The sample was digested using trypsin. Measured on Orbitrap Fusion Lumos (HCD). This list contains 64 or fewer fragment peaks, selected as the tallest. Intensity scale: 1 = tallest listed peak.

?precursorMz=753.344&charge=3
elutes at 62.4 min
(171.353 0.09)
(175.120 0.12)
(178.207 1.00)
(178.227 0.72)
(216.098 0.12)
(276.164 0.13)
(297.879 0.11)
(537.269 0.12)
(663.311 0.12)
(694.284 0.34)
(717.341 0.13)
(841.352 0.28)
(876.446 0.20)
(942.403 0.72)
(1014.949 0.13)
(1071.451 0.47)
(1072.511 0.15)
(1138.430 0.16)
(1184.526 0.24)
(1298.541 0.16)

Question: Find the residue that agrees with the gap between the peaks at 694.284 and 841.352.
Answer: Peak-to-peak difference 147.068; matches phenylalanine (F), residue mass 147.068.

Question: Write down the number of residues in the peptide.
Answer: Residues: 17.

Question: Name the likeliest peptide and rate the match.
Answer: QTSQC(+57.02)LK(+114.04)NLETFC(+57.02)EETR (secure, 99%)

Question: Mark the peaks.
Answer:
  175.12 y1
  216.10 SQ internal
  276.16 y2
  694.28 y5
  841.35 y6
  942.40 y7
  1014.95 y15 2+
  1071.45 y8
  1184.53 y9